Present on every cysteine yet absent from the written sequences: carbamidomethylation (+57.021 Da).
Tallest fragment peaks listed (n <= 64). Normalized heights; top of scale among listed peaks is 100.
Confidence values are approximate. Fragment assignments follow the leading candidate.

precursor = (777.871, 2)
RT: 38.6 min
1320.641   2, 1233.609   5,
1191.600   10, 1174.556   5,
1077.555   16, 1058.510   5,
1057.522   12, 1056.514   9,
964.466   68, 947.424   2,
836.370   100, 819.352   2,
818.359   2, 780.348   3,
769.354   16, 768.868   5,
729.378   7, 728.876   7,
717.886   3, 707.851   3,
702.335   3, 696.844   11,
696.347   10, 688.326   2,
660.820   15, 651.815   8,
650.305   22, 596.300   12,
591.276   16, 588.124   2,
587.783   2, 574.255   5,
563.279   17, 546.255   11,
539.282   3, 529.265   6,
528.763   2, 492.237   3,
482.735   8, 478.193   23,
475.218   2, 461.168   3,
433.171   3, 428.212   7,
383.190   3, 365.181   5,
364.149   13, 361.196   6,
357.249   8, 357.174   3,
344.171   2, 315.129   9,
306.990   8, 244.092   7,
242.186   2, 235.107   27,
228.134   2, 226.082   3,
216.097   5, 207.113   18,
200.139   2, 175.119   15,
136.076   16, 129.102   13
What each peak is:
175.12  y_1+ +R
361.20  y_2+ +W
492.24  y_3+ +M
563.28  y_4+ +A
650.31  y_5+ +S
836.37  y_7+ +GE
964.47  y_8+ +K
482.74  y_8++
1077.56  y_9+ +L
539.28  y_9++
1191.60  y_10+ +N
596.30  y_10++
1320.64  y_11+ +E
660.82  y_11++
696.35  y_12++ +A
235.11  b_2+ +YA
364.15  b_3+ +E
478.19  b_4+ +N
591.28  b_5+ +L
344.17  y_2-NH3+
475.22  y_3-NH3+
546.26  y_4-NH3+
818.36  y_7-H2O+
819.35  y_7-NH3+
947.42  y_8-NH3+
1174.56  y_10-NH3+
587.78  y_10-NH3++
651.82  y_11-H2O++
461.17  b_4-NH3+
574.26  b_5-NH3+
702.34  b_6-NH3+
207.11  a_2+
768.87  p-H2O++
769.35  p-NH3++
200.14  internal-NL-CO
216.10  internal-EN-CO
226.08  internal-EN-H2O
228.13  internal-NL
242.19  internal-LK
244.09  internal-EN
315.13  internal-AEN
357.17  internal-ENL
428.21  internal-AENL
136.08  Y immonium
696.84  y_12++ M+1
Rank 1: YAENLKGESAMWR
Chance of being right: 99%
Mods: none
Molecular formula: C68H103N19O21S
Explained intensity: 84%
Source protein: Golgin subfamily A member 2 (GOLGA2, Q08379)
Protein's organism: Homo sapiens

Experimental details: Sample species: Homo sapiens. Proteolysis was carried out with trypsin. Fragmentation by HCD.